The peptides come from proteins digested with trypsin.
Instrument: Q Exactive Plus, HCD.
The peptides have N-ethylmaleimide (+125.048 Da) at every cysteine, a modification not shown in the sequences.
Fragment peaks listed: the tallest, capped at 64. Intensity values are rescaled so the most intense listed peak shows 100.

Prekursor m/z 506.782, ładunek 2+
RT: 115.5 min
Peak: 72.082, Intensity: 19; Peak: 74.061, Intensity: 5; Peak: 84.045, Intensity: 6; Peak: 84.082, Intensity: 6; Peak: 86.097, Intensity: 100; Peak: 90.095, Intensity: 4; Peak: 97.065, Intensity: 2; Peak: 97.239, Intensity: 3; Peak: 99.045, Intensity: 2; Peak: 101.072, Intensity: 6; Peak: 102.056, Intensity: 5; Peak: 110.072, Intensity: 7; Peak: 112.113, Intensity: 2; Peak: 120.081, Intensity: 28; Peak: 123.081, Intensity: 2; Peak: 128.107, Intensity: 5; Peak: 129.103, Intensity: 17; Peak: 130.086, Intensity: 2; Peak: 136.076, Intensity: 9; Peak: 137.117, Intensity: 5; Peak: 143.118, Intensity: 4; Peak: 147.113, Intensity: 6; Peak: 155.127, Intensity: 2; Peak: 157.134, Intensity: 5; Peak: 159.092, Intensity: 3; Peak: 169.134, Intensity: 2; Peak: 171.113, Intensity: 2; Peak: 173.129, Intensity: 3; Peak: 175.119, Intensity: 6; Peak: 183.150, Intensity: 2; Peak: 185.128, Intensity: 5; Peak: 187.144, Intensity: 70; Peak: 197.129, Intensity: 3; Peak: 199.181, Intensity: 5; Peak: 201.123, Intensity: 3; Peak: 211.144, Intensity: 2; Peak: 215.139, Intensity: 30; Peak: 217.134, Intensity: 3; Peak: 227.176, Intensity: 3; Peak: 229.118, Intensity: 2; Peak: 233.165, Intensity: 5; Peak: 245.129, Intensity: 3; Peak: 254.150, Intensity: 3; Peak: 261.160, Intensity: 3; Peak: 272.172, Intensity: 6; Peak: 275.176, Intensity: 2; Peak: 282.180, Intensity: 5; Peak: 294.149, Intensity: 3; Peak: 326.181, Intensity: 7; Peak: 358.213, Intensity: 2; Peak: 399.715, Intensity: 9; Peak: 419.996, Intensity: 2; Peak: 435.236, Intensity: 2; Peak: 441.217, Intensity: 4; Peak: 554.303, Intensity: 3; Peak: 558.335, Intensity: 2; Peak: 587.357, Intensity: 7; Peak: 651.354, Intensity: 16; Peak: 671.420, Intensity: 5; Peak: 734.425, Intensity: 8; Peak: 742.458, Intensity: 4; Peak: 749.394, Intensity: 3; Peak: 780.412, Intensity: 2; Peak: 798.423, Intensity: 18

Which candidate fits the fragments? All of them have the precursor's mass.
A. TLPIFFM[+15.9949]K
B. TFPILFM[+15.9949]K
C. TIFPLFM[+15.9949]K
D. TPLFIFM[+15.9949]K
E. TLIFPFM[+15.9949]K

TIFPLFM[+15.9949]K, choice C.

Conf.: 0.99
Annotation:
74.061 → a1
84.082 → K-NH3 immonium
86.097 → L/I immonium
120.081 → F immonium
129.103 → y1-H2O
130.086 → y1-NH3
147.113 → y1
183.150 → internal PL-CO
187.144 → a2
197.129 → b2-H2O
211.144 → internal PL
215.139 → b2
217.134 → internal FP-CO
233.165 → internal IF-CO
245.129 → internal FP
261.160 → internal IF
294.149 → y2
326.181 → y5^2
358.213 → internal IFP
399.715 → y6^2
441.217 → y3
554.303 → y4
587.357 → y5-CH4SO
651.354 → y5
734.425 → y6-CH4SO
798.423 → y6